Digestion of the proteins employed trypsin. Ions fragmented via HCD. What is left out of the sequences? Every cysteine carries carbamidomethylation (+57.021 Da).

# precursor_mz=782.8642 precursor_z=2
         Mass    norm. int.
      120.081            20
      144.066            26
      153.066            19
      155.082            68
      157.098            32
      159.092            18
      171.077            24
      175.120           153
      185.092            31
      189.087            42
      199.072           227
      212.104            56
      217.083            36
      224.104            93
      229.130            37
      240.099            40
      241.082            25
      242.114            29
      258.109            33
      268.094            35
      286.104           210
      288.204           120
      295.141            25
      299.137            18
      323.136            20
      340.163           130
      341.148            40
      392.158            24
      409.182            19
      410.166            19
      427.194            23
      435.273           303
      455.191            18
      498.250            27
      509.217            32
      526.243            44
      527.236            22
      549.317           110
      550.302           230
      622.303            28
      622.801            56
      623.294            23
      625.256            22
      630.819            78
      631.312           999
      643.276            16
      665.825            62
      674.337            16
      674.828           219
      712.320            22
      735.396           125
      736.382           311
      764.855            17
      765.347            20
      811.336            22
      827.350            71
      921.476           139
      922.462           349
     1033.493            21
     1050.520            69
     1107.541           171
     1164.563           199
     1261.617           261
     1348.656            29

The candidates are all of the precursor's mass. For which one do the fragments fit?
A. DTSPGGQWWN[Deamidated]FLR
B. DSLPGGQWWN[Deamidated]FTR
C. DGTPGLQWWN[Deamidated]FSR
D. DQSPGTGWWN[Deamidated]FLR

Candidate A: DTSPGGQWWN[Deamidated]FLR.

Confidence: 0.99
Ion assignments: imm. F at 120.08; internal PG at 155.08; internal SP-CO at 157.10; imm. W at 159.09; y1 at 175.12; internal SP at 185.09; a2 at 189.09; b2-H2O at 199.07; internal PGG at 212.10; b2 at 217.08; internal SPG-H2O at 224.10; internal SPG at 242.11; b3-H2O at 286.10; y2 at 288.20; internal SPGG at 299.14; internal PGGQ at 340.16; y3 at 435.27; internal PGGQW at 526.24; y4 at 550.30; y10-NH3++ at 622.80; b7-H2O at 625.26; y10++ at 631.31; b7 at 643.28; y11-H2O++ at 665.83; y11++ at 674.83; internal PGGQWW at 712.32; y5 at 736.38; b8-H2O at 811.34; y6 at 922.46; y7-NH3 at 1033.49; y7 at 1050.52; y8 at 1107.54; y9 at 1164.56; y10 at 1261.62; y11 at 1348.66